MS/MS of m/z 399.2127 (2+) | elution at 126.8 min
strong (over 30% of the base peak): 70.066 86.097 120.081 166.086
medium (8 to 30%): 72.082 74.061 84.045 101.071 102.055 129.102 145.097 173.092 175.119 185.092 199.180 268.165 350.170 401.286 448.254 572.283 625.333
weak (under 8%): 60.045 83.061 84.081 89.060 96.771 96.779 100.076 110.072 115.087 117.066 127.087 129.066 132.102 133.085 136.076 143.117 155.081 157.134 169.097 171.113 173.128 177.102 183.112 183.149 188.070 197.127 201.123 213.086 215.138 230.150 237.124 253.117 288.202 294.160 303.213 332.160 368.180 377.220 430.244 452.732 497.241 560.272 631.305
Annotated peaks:
* 166.09 = y1+
* 253.12 = y2+
* 350.17 = y3+
* 497.24 = y4+
* 625.33 = y5+
* 173.09 = b2+
* 448.25 = b4+
* 332.16 = y3-H2O+
* 155.08 = b2-H2O+
* 430.24 = b4-H2O+
* 145.10 = a2+
* 185.09 = int. PS
* 230.15 = int. TK
* 377.22 = int. TKF
* 60.05 = imm S
* 70.07 = imm P
* 74.06 = imm T
* 84.08 = imm K-NH3
* 120.08 = imm F
Best hit: ATKFPSF [confident, 98%]
Modified residues: none
Formula: C39H56N8O10
Share of listed intensity explained: 46%
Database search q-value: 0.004
Measured neutral mass: 796.411 Da
Termini: one end was not made by the enzyme
Residues whose order the peaks leave open: A1-T2

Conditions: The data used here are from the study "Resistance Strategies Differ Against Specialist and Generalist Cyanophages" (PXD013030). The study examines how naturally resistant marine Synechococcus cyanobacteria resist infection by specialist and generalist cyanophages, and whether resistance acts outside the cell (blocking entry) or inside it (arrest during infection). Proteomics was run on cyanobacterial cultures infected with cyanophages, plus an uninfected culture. Sample details: organism: Synechococcus; treatment: cyanophage infection. Digested with trypsin. Setup: Q Exactive, HCD.